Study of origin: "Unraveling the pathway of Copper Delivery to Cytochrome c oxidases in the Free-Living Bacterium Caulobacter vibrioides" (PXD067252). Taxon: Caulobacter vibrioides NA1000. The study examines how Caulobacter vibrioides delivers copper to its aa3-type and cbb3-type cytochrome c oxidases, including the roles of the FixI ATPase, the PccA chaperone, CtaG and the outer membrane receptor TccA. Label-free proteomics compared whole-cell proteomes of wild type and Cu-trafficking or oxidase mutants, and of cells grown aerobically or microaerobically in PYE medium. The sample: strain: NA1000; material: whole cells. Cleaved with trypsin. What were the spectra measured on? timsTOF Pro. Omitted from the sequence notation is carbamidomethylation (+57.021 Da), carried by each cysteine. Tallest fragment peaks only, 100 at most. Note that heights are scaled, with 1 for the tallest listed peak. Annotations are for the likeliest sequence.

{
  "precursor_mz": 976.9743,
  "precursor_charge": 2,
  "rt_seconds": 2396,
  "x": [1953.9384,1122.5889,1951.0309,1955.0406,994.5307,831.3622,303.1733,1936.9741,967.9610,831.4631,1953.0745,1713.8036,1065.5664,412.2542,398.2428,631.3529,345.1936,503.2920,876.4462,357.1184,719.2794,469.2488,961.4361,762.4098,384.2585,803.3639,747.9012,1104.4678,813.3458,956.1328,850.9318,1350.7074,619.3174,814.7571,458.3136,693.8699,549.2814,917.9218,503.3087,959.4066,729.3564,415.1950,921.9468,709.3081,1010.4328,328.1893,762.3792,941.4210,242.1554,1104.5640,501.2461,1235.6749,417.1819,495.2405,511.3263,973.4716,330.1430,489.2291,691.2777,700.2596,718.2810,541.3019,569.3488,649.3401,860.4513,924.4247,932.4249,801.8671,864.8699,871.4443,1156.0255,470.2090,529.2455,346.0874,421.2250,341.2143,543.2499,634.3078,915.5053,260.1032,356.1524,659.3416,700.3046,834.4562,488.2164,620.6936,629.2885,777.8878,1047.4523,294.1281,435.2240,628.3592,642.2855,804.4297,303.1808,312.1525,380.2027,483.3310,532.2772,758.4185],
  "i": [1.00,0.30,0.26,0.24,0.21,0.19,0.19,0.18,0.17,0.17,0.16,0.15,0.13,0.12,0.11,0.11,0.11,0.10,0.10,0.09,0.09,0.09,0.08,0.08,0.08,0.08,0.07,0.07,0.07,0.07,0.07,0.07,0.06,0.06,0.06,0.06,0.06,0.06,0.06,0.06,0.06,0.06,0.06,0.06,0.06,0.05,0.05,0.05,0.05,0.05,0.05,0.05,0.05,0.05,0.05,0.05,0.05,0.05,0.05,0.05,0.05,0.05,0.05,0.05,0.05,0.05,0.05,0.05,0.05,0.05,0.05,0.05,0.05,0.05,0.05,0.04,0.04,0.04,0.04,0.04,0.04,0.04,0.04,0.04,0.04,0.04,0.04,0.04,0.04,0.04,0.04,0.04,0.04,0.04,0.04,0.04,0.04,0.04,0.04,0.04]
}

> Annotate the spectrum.
303.1808 → y3 +GAR
503.2920 → y5 +TV
631.3529 → y6 +Q
831.4631 → y8 +SL
994.5307 → y9 +Y
1065.5664 → y10 +A
1122.5889 → y11 +G
1235.6749 → y12 +L
1350.7074 → y13 +D
260.1032 → b3 +AMG
488.2164 → b5 +LD
718.2810 → b7 +DD
831.3622 → b8 +L
959.4066 → b10 +GA
1104.5640 → y11-H2O
470.2090 → b5-H2O
700.2596 → b7-H2O
813.3458 → b8-H2O
941.4210 → b10-H2O
1104.4678 → b11-H2O
803.3639 → a8
967.9610 → precursor-H2O 2+
346.0874 → internal-DDD
417.1819 → internal-MGLD
435.2240 → internal-AYSL

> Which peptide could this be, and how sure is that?
1. AMGLDDDLGAYSLQTVGAR [99%]

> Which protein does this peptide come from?
Tryptophan halogenase (CCNA_02899, A0A0H3CAY9), residues 121 to 139.

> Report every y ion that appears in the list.
y3, y5, y6, y8, y9, y10, y11, y12 and y13.